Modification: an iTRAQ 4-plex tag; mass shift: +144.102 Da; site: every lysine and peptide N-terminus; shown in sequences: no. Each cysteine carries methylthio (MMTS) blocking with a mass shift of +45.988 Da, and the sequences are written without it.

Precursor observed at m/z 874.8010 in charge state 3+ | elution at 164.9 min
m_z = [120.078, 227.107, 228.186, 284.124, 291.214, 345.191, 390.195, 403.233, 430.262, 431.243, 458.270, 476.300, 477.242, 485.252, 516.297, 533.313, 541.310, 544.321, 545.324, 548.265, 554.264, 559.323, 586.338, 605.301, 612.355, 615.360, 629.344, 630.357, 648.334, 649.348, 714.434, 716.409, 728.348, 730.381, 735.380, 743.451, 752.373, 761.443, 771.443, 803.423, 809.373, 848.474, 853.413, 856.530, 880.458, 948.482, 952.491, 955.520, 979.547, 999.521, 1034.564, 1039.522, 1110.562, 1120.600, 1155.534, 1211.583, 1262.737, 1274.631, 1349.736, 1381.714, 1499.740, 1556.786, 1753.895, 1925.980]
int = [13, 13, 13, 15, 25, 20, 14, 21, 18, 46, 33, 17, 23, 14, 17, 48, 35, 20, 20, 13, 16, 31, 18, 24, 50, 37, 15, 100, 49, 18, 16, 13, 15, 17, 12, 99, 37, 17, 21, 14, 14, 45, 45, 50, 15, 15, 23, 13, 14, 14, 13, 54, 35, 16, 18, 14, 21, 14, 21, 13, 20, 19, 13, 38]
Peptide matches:
1. EAITALLPLGPEYASVTFGAGGSTR, almost certain
Modified residues: only the fixed ones | Error: -0.4 ppm | Intensity explained: 43% | Cleavages seen: 14 of 24 | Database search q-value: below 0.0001 | Precursor neutral mass: 2621.381 Da | Order not shown by the fragments: E1-A2, P8-G10, P11-Y13, G19-A20, G21-R25
Fragment annotation: 477.242 y5 | 605.301 y7 | 752.373 y8 | 853.413 y9 | 952.491 y10 | 1039.522 y11 | 1110.562 y12 | 1499.740 y15 | 345.191 b2 | 458.270 b3 | 559.323 b4 | 630.357 b5 | 743.451 b6 | 856.530 b7 | 541.310 b4-H2O | 612.355 b5-H2O | 284.124 int GPE

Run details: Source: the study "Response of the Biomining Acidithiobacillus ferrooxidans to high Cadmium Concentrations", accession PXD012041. Sample organism: Acidithiobacillus ferrooxidans ATCC 53993. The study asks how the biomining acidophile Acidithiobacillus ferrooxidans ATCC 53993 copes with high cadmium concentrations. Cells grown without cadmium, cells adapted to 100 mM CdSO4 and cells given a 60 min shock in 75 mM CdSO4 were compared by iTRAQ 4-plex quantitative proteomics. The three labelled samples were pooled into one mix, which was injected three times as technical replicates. The protein sample was treated with trypsin for digestion. Measurements were performed with TripleTOF 5600 as the instrument.